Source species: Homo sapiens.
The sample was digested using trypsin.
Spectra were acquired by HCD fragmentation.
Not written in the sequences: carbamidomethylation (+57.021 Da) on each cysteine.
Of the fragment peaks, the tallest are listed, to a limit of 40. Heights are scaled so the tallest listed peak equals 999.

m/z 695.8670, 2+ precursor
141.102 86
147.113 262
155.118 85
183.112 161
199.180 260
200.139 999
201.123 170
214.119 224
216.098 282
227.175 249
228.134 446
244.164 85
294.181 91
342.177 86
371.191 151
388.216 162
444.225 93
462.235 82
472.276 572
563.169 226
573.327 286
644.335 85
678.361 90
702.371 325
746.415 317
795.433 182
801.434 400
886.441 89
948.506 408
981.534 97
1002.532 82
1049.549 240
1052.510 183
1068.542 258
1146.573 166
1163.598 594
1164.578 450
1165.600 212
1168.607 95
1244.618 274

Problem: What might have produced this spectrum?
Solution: NINTFVETPVQ[Deamidated]K (high)

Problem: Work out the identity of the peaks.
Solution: y1 (147.113), y4 (472.276), y5 (573.327), y6 (702.371), y7 (801.434), y8 (948.506), y9 (1049.549), y10 (1163.598), b2 (228.134), b3 (342.177), b11 (1244.618), y10-NH3 (1146.573), a2 (200.139), int. NT (216.098), int. NTFV (462.235)